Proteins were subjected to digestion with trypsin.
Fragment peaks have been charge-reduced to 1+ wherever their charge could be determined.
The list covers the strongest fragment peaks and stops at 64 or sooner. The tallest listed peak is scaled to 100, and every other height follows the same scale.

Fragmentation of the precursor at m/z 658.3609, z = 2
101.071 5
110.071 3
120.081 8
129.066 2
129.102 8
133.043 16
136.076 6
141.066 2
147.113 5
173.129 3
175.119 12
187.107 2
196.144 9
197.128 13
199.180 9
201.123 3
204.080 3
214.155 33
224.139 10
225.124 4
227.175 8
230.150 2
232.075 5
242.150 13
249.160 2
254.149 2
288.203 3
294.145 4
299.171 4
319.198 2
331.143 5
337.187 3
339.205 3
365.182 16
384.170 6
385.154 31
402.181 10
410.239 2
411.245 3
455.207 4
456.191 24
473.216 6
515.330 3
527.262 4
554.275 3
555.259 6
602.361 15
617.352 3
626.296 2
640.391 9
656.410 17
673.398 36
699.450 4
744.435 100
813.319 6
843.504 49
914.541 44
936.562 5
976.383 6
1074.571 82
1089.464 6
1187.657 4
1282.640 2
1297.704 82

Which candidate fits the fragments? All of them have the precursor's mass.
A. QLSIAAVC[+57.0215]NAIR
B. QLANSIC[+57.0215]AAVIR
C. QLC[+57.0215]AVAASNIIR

C, which is QLC[+57.0215]AVAASNIIR. Series b and y, matched ions: 5 for A, 5 for B and 13 for C.

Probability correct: 99%
Annotated peaks: y7+ (744.435), y10+ (1074.571), y8+ (843.504), y9+ (914.541), y6+ (673.398), a2+ (214.155), b3-NH3+ (385.154), b4-NH3+ (456.191), C(cam) immonium (133.043), y5+ (602.361), b2+ (242.150), y1+ (175.119), b3+ (402.181), b2-H2O+ (224.139), int II-CO (199.180), int II (227.175), b5-NH3+ (555.259), b3-H2O+ (384.170), b4+ (473.216), int C[+57.0215]A (232.075), int C[+57.0215]AV (331.143), a1+ (101.071), b4-H2O+ (455.207), b2-NH3+ (225.124), y11+ (1187.657), b5-H2O+ (554.275), y2+ (288.203), int C[+57.0215]A-CO (204.080), y4+ (515.330), b6-NH3+ (626.296)